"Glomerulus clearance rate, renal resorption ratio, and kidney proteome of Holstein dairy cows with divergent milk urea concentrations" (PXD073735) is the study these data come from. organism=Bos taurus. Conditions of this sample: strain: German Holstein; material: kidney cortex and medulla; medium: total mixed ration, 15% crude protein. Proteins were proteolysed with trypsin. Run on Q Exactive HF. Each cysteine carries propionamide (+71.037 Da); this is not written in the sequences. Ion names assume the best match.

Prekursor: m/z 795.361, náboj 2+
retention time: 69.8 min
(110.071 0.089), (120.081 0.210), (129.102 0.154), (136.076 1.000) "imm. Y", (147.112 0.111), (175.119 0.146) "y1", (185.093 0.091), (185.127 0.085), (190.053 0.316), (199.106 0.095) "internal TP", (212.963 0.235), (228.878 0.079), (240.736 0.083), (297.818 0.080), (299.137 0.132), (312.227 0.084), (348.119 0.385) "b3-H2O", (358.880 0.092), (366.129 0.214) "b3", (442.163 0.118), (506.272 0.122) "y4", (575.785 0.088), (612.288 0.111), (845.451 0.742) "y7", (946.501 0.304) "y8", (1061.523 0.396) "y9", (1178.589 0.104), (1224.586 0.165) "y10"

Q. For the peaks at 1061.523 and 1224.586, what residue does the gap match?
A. gap=163.063; residue=tyrosine (Y); residue mass=163.063

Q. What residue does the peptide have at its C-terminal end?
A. Arginine, i.e. R.

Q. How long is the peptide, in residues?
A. 13 residues.

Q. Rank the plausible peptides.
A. {"DSYYDTPELSLMR": "99%"}

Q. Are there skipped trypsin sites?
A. No, none.

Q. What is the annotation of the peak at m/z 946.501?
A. Ion: y8. m/z: 946.501. Corresponds to the last 8 residues (TPELSLMR), charge 1+.

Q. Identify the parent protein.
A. Thiamine-triphosphatase (THTPA, Q8MKF1), residues 37 to 49.

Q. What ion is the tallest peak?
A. Ion imm. Y is the peak at m/z 136.076: the immonium ion of tyrosine.